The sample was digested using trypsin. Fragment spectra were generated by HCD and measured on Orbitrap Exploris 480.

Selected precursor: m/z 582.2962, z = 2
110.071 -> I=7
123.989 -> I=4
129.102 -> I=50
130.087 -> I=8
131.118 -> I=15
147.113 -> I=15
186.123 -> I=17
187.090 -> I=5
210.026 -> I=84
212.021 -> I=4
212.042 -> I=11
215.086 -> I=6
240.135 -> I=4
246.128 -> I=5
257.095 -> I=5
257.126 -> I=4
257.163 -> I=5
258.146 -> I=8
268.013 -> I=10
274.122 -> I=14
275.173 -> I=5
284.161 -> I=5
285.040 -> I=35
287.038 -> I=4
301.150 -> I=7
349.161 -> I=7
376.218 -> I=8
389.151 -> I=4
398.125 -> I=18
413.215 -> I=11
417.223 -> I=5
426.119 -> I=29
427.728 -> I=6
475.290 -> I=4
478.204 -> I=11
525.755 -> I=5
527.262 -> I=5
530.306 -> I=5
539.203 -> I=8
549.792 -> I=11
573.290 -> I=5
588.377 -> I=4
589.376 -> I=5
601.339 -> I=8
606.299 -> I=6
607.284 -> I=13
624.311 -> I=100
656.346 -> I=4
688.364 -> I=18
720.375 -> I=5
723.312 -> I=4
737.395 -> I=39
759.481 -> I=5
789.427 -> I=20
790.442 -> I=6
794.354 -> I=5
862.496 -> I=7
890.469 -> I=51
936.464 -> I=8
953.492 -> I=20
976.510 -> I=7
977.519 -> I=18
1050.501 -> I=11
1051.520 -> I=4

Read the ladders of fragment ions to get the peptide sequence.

The 2+ precursor ion, m/z 582.2962, has neutral mass 1162.578 Da.

From the C-terminus, the y series, with water plus one proton (19.018) as its origin:
y? 417.223: +398.205 = an unassigned stretch
y? 530.306: +113.083 = L/I
y? 601.339: +71.033 = A
y? 688.364: +87.025 = S
y? 789.427: +101.063 = T
y? 890.469: +101.042 = T
y? 1050.501: +160.032 = C(+57.02)
From the last y ion to the whole peptide (MH+): 113.08 = L/I

These steps get as far as LC(+57.02)TTSAL[398.205], leaving the gaps open. Read L as L or I.

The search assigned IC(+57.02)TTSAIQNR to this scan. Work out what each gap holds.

- QNR: calculated 398.203, observed 398.205
Peptide mass: 1162.576 Da (calculated).

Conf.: 99%
Annotated peaks:
- 246.128: a2
- 274.122: b2
- 417.223: y3
- 525.755: y9²⁺
- 530.306: y4
- 573.290: precursor-H2O²⁺
- 601.339: y5
- 688.364: y6
- 789.427: y7
- 890.469: y8
- 1050.501: y9